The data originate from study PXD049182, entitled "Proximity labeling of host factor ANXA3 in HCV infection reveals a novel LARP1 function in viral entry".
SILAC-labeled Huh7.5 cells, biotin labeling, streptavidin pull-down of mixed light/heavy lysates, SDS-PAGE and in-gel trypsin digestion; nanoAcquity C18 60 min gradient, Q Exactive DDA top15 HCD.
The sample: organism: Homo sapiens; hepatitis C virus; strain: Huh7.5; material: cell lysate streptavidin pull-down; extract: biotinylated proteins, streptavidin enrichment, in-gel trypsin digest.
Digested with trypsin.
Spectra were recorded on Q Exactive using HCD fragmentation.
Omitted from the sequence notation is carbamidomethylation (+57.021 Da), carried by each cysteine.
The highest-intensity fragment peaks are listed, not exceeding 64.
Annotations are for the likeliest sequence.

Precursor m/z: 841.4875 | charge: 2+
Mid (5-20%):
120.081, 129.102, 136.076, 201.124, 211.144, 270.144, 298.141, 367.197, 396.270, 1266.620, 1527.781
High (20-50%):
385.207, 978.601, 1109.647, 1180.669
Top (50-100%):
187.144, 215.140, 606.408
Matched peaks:
606.408	y5
187.144	a2
215.140	b2
1109.647	y10
978.601	y9
385.207	b4-H2O
1180.669	y11
211.144	internal LP
396.270	y3
Interpretation: TITSVAMTSALPIIQK[+8.0142] (prob. 0.90)
PTMs: a heavy SILAC label on K16
Error: +1.7 ppm
Bonds covered: 6 of 15